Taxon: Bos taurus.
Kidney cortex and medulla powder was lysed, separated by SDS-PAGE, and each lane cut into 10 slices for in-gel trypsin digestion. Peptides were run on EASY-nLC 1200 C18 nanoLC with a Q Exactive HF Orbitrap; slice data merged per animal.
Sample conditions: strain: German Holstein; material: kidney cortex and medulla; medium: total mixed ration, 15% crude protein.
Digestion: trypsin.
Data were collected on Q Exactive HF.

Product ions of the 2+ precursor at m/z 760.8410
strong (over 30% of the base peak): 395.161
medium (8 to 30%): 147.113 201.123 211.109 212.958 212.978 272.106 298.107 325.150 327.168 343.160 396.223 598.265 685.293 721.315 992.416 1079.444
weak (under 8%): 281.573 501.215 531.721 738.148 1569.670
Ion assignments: 147.113: y1; 201.123: a2; 211.109: b2-H2O; 272.106: internal PC(+71.04); 298.107: y2; 325.150: b3-H2O; 327.168: internal PTQ; 343.160: b3; 395.161: y3; 501.215: internal C(+71.04)PTQ; 598.265: internal PC(+71.04)PTQ; 721.315: y6; 992.416: y8; 1079.444: y9
Candidates, best first:
1) EVNVSPC(+71.04)PTQPC(+47.98)K, probability 90%
Theoretical neutral mass: 1519.6647 Da; Precursor error: +1.8 ppm; Share of listed intensity explained: 78%; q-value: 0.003; Source protein: NPC intracellular cholesterol transporter 2 (NPC2, P79345); Protein positions: 36-48; Neutral mass: 1519.667 Da; Residues whose order the peaks leave open: E1-N3, P6-C7, P8-Q10